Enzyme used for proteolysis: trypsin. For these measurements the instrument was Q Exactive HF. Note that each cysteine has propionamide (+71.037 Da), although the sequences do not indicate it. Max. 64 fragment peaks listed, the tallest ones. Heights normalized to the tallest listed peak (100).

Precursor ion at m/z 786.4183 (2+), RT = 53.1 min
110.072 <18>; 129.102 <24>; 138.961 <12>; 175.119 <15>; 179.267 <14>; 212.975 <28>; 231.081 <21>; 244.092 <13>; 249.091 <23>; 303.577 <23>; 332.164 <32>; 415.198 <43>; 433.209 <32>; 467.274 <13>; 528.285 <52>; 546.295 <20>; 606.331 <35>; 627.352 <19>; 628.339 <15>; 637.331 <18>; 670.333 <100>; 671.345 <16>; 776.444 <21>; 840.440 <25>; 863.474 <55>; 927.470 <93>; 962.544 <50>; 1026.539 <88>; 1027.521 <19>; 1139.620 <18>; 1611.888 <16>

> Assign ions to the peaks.
y1+ at 175.119, int(M(ox)T-H2O) at 231.081, int(M(ox)T) at 249.091, b3+ at 332.164, b4-H2O+ at 415.198, b4+ at 433.209, b5-H2O+ at 528.285, b5+ at 546.295, y6-CH4SO+ at 606.331, b6-H2O+ at 627.352, y6+ at 670.333, y8-CH4SO+ at 776.444, y8+ at 840.440, y9-CH4SO+ at 863.474, y9+ at 927.470, y10-CH4SO+ at 962.544, y10+ at 1026.539, y11+ at 1139.620

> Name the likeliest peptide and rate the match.
AIM(ox)TLVSGIPM(ox)GPPR [high]

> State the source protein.
N-acetylneuraminate lyase (NPL, Q29RY9), residues 268 to 282.

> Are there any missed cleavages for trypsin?
The peptide contains none.

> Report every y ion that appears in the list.
y1, y6, y8, y9, y10 and y11.